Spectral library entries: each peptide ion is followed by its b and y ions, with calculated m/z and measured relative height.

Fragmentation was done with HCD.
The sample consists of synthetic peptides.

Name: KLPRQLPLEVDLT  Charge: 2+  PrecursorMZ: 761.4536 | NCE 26
1393.805   1% (y12)
1289.758   4% (b11)
1280.721   5% (y11)
1183.668   1% (y10)
1174.731   4% (b10)
1075.662   6% (b9)
946.620   4% (b8)
899.508   1% (y8)
833.536   1% (b7)
786.424   8% (y7)
736.483   15% (b6)
701.924   66% (b12++)
697.406   2% (y12++)
689.372   1% (y6)
645.382   100% (b11++)
640.864   5% (y11++)
623.399   1% (b5)
587.869   24% (b10++)
576.288   1% (y5)
538.335   18% (b9++)
473.813   2% (b8++)
447.245   2% (y4)
417.271   1% (b7++)
368.745   1% (b6++)
348.177   1% (y3)
242.186   5% (b2)
233.150   6% (y2)
120.066   1% (y1)

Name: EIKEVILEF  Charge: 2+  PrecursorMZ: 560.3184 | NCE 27
990.587   1% (y8)
954.551   15% (b8)
877.503   7% (y7)
825.508   23% (b7)
712.424   47% (b6)
620.365   1% (y5)
599.340   17% (b5)
521.297   1% (y4)
500.271   6% (b4)
477.779   2% (b8++)
413.258   4% (b7++)
408.213   9% (y3)
371.229   3% (b3)
356.716   2% (b6++)
295.129   20% (y2)
243.134   39% (b2)
166.086   100% (y1)

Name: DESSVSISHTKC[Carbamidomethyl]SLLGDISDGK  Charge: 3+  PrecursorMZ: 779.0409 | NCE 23
1164.557   9% (y11)
1066.494   27% (b20++)
1046.023   70% (y20++)
1043.464   5% (b10)
1004.526   7% (y10)
1002.507   33% (y19++)
958.991   34% (y18++)
909.457   100% (y17++)
908.923   7% (b17++)
865.941   16% (y16++)
822.898   29% (b15++)
809.399   35% (y15++)
804.410   31% (y8)
766.357   27% (b14++)
765.883   11% (y14++)
709.814   6% (b13++)
697.353   21% (y13++)
691.326   39% (y7)
666.298   12% (b12++)
634.304   8% (y6)
519.277   11% (y5)
332.109   8% (b3)
245.077   39% (b2)
204.134   21% (y2)
147.113   8% (y1)

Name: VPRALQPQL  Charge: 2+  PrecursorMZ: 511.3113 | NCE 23
922.547   1% (y8)
890.521   3% (b8)
825.494   1% (y7)
762.462   1% (b7)
669.393   1% (y6)
665.409   100% (b6)
598.356   1% (y5)
537.351   8% (b5)
485.272   3% (y4)
461.777   7% (y8++)
445.764   56% (b8++)
424.267   1% (b4)
381.735   13% (b7++)
357.213   90% (y3)
353.230   2% (b3)
333.208   9% (b6++)
260.160   2% (y2)
197.128   1% (b2)
132.102   2% (y1)

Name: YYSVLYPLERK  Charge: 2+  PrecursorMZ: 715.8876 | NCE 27
1284.662   1% (b10)
1267.704   4% (y10)
1104.641   59% (y9)
1017.609   16% (y8)
918.541   75% (y7)
805.457   92% (y6)
789.382   5% (b6)
642.393   100% (y5)
634.356   14% (y10++)
626.318   10% (b5)
552.824   34% (y9++)
545.341   3% (y4)
513.234   3% (b4)
509.308   4% (y8++)
459.774   4% (y7++)
432.257   2% (y3)
414.166   22% (b3)
403.232   2% (y6++)
327.134   33% (b2)
321.700   1% (y5++)
303.214   6% (y2)
147.113   3% (y1)